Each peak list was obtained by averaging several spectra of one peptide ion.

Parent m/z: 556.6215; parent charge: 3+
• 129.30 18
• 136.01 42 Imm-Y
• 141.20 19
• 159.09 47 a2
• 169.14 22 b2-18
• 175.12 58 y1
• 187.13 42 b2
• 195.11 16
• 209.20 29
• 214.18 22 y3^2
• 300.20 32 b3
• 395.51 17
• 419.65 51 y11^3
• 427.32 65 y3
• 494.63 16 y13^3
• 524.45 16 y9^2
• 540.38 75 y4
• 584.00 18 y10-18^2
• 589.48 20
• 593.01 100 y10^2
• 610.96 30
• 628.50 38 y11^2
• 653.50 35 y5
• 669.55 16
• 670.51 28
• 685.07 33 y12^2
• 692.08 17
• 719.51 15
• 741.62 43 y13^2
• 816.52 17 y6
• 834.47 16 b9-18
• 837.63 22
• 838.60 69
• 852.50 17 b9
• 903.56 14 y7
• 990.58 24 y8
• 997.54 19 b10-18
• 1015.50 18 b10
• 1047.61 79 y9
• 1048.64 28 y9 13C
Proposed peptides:
1. DALLAHGSSYLLHDR	0.99
Formula: C73H114N22O23
Matched intensity: 76%
Stretches of unproven order: D1-A2, H13-D14

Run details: Organism of origin: Zea mays. The method of fragmentation was HCD. Fragment m/z values are accurate only to about 0.5.